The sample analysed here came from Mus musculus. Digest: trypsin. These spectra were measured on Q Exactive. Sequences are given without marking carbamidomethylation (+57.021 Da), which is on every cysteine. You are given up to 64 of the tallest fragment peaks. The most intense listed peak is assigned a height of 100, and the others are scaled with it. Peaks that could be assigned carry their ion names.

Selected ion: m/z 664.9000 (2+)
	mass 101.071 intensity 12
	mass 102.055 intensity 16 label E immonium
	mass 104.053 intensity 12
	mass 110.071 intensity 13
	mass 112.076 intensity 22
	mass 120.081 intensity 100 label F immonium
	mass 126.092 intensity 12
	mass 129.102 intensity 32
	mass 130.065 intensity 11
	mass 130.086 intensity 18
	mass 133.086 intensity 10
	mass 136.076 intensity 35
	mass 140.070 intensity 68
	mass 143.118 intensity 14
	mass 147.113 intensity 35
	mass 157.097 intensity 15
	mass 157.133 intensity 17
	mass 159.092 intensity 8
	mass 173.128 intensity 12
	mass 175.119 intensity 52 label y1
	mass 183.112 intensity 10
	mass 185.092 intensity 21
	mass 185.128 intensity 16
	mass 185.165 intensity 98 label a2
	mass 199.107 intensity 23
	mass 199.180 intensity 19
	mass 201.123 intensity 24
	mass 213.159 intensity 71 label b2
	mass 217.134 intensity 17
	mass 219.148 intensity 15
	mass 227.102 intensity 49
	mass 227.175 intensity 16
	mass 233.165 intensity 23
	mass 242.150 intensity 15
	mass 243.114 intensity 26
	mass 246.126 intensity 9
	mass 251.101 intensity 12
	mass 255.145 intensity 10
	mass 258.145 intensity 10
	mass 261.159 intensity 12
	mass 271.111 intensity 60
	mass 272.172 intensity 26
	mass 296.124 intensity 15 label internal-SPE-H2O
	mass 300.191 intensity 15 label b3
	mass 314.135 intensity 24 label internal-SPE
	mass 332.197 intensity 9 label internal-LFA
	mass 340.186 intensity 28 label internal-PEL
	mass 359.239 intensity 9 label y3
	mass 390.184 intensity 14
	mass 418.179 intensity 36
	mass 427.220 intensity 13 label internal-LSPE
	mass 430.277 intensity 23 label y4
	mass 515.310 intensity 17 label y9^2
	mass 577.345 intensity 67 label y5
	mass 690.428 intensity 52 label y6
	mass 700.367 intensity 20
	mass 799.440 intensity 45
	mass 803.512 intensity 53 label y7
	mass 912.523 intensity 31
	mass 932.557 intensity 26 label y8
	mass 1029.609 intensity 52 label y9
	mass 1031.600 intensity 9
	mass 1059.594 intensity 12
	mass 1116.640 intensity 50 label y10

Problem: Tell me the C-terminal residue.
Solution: R = arginine.

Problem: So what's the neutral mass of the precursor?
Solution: By the relation M = (m/z − 1.00728) × 2, M is 1327.785 Da.

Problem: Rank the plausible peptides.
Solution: VLSPELLFALAR
Estimated confidence: 0.99

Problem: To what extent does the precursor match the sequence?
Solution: Calculated m/z 664.9005 implies an error of -0.7 ppm.

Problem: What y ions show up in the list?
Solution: y1, y3, y4, y5, y6, y7, y8, y9 and y10.

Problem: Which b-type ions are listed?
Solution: b2 and b3.